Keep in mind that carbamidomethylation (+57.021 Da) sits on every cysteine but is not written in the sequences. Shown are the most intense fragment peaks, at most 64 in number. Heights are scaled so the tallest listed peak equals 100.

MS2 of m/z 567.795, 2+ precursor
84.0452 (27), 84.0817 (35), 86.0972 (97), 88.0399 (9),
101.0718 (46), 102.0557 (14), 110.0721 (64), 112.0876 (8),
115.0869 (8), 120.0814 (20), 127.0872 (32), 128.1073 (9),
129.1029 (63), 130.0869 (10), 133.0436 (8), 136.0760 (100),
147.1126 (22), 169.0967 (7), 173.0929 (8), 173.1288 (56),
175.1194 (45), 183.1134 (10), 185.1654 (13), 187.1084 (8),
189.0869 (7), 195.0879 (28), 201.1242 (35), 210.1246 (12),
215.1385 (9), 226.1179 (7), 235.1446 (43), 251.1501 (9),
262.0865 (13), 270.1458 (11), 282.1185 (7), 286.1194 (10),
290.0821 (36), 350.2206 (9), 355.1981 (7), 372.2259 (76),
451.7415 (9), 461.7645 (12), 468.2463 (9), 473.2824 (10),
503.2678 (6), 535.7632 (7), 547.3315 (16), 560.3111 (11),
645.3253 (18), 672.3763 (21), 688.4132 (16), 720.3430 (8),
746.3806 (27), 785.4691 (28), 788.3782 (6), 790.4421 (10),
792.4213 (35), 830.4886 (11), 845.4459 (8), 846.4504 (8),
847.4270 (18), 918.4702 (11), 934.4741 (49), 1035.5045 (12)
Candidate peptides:
- VTSGSSLMPQK (high)
PTMs: none
Chemical formula: C47H83N13O17S
Protein: Argininosuccinate lyase (argH, A0A377LPT0)
Position in protein: 275-285
Order not fixed by the main ion series: G4-L7, P9-Q10
Ion assignments: immonium Q-NH3 (84.0452), immonium K-NH3 (84.0817), immonium L/I (86.0972), immonium Q (101.0718), y1-H2O (129.1029), y1-NH3 (130.0869), y1 (147.1126), a2 (173.1288), b2-H2O (183.1134), b2 (201.1242), b3-H2O (270.1458), y3-NH3 (355.1981), y3 (372.2259), y4 (503.2678), y8 (847.4270), y9 (934.4741), y10 (1035.5045)

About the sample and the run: The specimen is from Enterobacter cloacae. Sample details: strain: ATCC 23355; material: cell lysate; extract: streptavidin enrichment of click-labelled proteins. Protease: trypsin. Analysis was carried out on Q Exactive Plus. Peaks come from MaxQuant's processed lists, in which most multiply charged fragments are given as 1+.